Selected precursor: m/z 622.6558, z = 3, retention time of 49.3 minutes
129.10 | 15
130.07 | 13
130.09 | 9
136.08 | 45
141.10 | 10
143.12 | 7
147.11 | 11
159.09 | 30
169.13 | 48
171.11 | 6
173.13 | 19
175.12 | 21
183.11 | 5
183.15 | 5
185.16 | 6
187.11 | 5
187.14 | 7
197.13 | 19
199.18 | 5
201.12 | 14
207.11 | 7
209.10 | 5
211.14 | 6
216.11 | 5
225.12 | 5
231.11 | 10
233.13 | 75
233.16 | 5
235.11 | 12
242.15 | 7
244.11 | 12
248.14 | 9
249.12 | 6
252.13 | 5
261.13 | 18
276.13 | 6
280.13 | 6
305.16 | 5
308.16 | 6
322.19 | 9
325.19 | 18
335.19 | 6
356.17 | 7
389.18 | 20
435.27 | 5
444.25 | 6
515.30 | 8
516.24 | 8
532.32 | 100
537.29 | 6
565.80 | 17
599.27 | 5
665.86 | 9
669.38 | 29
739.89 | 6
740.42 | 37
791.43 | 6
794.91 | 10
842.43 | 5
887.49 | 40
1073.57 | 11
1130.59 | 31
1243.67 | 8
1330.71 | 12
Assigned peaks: 175.12 (y1 +R) | 322.19 (y2 +F) | 435.27 (y3 +I) | 532.32 (y4 +P) | 669.38 (y5 +H) | 335.19 (y5^2) | 740.42 (y6 +A) | 887.49 (y7 +F) | 444.25 (y7^2) | 1073.57 (y8 +W) | 537.29 (y8^2) | 1130.59 (y9 +G) | 565.80 (y9^2) | 1243.67 (y10 +L) | 1330.71 (y11 +S) | 665.86 (y11^2) | 261.13 (b2 +M[Oxidation]L) | 389.18 (b3 +Q) | 305.16 (y2-NH3) | 515.30 (y4-NH3) | 794.91 (y13-NH3^2) | 197.13 (b2-CH4SO) | 325.19 (b3-CH4SO) | 233.13 (a2) | 143.12 (int(LG-CO)) | 171.11 (int(LG)) | 173.13 (int(SL-CO)) | 183.11 (int(SL-H2O)) | 183.15 (int(PI-CO)) | 201.12 (int(SL)) | 207.11 (int(FS-CO)) | 209.10 (int(AH)) | 211.14 (int(PI)) | 216.11 (int(GW-CO)) | 235.11 (int(FS)) | 242.15 (int(LQ)) | 244.11 (int(GW)) | 248.14 (int(QF-CO)) | 276.13 (int(QF)) | 356.17 (int(FAH)) | 159.09 (imm(W))
Candidate: M[Oxidation]LQFSLGWFAHPIFR
Match probability: 99%
Monoisotopic mass: 1864.9447 Da
Backbone bonds with an ion: 13 of 14
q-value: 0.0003
Order not shown by the fragments: M1-L2

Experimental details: Digestion of the proteins employed trypsin. Which instrument and fragmentation? Q Exactive and HCD.